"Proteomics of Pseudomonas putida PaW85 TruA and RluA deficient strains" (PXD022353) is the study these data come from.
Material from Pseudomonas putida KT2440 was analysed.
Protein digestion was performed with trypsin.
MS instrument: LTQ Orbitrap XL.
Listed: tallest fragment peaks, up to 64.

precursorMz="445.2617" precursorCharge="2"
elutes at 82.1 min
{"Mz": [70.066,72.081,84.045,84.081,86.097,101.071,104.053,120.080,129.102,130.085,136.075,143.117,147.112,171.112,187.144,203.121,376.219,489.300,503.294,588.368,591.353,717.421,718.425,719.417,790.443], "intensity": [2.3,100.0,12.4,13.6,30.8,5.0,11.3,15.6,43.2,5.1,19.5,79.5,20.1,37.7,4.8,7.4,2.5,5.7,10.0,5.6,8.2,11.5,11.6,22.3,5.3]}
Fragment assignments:
V immonium: 72.08
K-NH3 immonium: 84.08
L/I immonium: 86.10
M immonium: 104.05
y1-H2O: 129.10
y1-NH3: 130.09
a2: 143.12
y1: 147.11
b2: 171.11
y4: 376.22
y5: 489.30
y6: 588.37
y7: 719.42
y8: 790.44
Top candidate: VAMVLTGAK
Confidence in the match: secure, 99%
PTMs: none
Calculated monoisotopic mass: 888.5103 Da
Precursor mass error: -1.6 ppm
Bond coverage: 6 of 8
Protein: L-lactate dehydrogenase (lldD, Q88DT3)
Position in protein: 357-365
Measured neutral mass: 888.509 Da
Stretches of unproven order: T6-A8